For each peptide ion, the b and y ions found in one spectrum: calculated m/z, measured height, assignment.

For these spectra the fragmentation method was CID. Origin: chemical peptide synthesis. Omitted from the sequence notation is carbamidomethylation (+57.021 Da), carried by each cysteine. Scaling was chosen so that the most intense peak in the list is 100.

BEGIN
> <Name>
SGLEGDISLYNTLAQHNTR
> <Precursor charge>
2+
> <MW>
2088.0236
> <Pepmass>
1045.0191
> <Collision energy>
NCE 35
# m/z	rel_int [%]	Annotation
387.187	4	b4
390.210	13	y3
444.209	3	b5
527.268	43	y4
527.773	8	y9²⁺
559.236	15	b6
609.305	5	y10²⁺
655.327	47	y5
665.847	2	y11²⁺
672.320	11	b7
709.363	9	y12²⁺
726.364	75	y6
759.352	6	b8
765.905	31	y13²⁺
823.418	7	y14²⁺
839.448	30	y7
850.418	2	b16²⁺
851.929	22	y15²⁺
872.436	6	b9
907.439	8	b17²⁺
916.450	20	y16²⁺
940.496	40	y8
957.963	2	b18²⁺
972.992	12	y17²⁺
1001.503	9	y18²⁺
1035.499	10	b10
1054.539	59	y9
1149.542	7	b11
1217.602	100	y10
1250.590	8	b12
1330.686	40	y11
1363.674	8	b13
1417.718	96	y12
1434.711	11	b14
1530.802	24	y13
1562.770	10	b15
1645.829	3	y14
1699.829	10	b16
1702.851	6	y15
1813.871	5	b17
1831.893	1	y16
1914.919	4	b18
END

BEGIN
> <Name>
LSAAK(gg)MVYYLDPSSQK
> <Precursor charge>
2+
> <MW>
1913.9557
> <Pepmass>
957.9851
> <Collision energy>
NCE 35
# m/z	rel_int [%]	Annotation
343.198	2	b4
362.203	4	y3
449.235	3	y4
469.235	3	y8²⁺
489.758	2	b8²⁺
546.288	100	y5
571.289	1	b9²⁺
585.336	21	b5
600.301	5	y10²⁺
627.831	2	b10²⁺
661.315	36	y6
685.345	3	b11²⁺
716.376	24	b6
733.871	1	b12²⁺
774.399	30	y7
777.387	6	b13²⁺
786.890	17	y12²⁺
815.444	51	b7
820.903	6	b14²⁺
822.409	17	y13²⁺
857.927	17	y14²⁺
884.932	10	b15²⁺
901.443	47	y15²⁺
937.463	62	y8
978.508	28	b8
1100.526	80	y9
1141.571	30	b9
1199.594	41	y10
1254.655	43	b10
1330.635	49	y11
1369.682	63	b11
1466.735	1	b12
1553.767	2	b13
1572.773	5	y12
1640.799	1	b14
1768.857	4	b15
END

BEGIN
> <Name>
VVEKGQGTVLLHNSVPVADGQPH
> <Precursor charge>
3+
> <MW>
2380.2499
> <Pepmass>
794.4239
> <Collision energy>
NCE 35
# m/z	rel_int [%]	Annotation
253.130	12	y2
328.187	2	b3
410.701	5	y8²⁺
438.210	13	y4
456.282	2	b4
506.295	2	b10²⁺
513.303	2	b5
553.237	5	y5
624.274	10	y6
629.302	12	y12²⁺
631.367	17	b12²⁺
641.362	5	b6
685.844	9	y13²⁺
688.388	21	b13²⁺
698.383	2	b7
723.342	10	y7
731.904	16	b14²⁺
742.386	7	y14²⁺
781.438	56	b15²⁺
820.395	100	y8
829.965	2	b16²⁺
842.444	2	y16²⁺
870.955	8	y17²⁺
879.499	6	b17²⁺
898.499	6	b9
915.018	5	b18²⁺
919.463	9	y9
934.984	2	y18²⁺
963.495	42	y19²⁺
972.531	31	b19²⁺
1001.042	2	b20²⁺
1006.495	14	y10
1011.583	7	b10
1027.542	8	y20²⁺
1065.071	58	b21²⁺
1092.064	12	y21²⁺
1113.598	2	b22²⁺
1120.538	18	y11
1124.667	12	b11
1257.597	7	y12
1261.726	2	b12
1561.870	4	b15
END

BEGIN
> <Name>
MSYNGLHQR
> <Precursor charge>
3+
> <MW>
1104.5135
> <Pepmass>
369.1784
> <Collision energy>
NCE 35
# m/z	rel_int [%]	Annotation
175.119	3	y1
219.080	4	b2
303.178	2	y2
305.675	1	y5²⁺
362.696	17	y6²⁺
440.236	2	y3
444.228	33	y7²⁺
487.744	100	y8²⁺
496.186	2	b4
END

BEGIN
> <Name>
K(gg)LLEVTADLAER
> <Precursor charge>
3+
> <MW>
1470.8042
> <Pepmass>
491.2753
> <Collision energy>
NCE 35
# m/z	rel_int [%]	Annotation
175.119	6	y1
235.160	1	b3²⁺
244.645	5	y4²⁺
299.682	3	b4²⁺
302.158	5	y5²⁺
304.162	23	y2
337.677	15	y6²⁺
349.216	4	b5²⁺
356.229	7	b2
375.199	78	y3
388.201	27	y7²⁺
399.740	24	b6²⁺
435.258	31	b7²⁺
437.735	4	y8²⁺
469.313	11	b3
502.256	3	y9²⁺
549.314	100	b9²⁺
558.798	5	y10²⁺
584.832	25	b10²⁺
598.356	14	b4
603.310	60	y5
615.340	2	y11²⁺
649.354	11	b11²⁺
674.347	25	y6
697.424	23	b5
775.394	5	y7
798.472	11	b6
869.509	4	b7
984.536	7	b8
END